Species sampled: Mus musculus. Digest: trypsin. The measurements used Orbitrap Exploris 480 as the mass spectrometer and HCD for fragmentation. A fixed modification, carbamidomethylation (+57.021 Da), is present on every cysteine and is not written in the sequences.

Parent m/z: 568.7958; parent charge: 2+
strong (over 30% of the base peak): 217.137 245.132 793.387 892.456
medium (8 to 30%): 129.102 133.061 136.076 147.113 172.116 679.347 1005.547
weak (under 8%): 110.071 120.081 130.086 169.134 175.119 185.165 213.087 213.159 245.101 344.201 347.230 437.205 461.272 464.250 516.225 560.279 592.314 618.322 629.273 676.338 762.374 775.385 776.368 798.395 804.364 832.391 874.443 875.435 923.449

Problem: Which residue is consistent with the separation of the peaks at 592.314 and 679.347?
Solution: The residue matching the gap of 87.033 is serine (S), residue mass 87.032.

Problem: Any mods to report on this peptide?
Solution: None to report.

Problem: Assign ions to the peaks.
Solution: y1 (147.113), y3 (347.230), y4 (461.272), y5 (592.314), y6 (679.347), y7 (793.387), y8 (892.456), y9 (1005.547), b2 (245.132), b3 (344.201), y1-H2O (129.102), y1-NH3 (130.086), y7-H2O (775.385), y7-NH3 (776.368), y8-H2O (874.443), y8-NH3 (875.435), a2 (217.137), precursor-NH3^2+ (560.279), int. LV-CO (185.165), int. LV (213.159)

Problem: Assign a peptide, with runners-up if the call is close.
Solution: MLVNSMNTVK (99%)

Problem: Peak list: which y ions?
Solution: y1, y3, y4, y5, y6, y7, y8 and y9.

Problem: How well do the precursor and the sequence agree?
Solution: The calculated m/z equals 568.7938; accordingly, the error equals +3.6 ppm.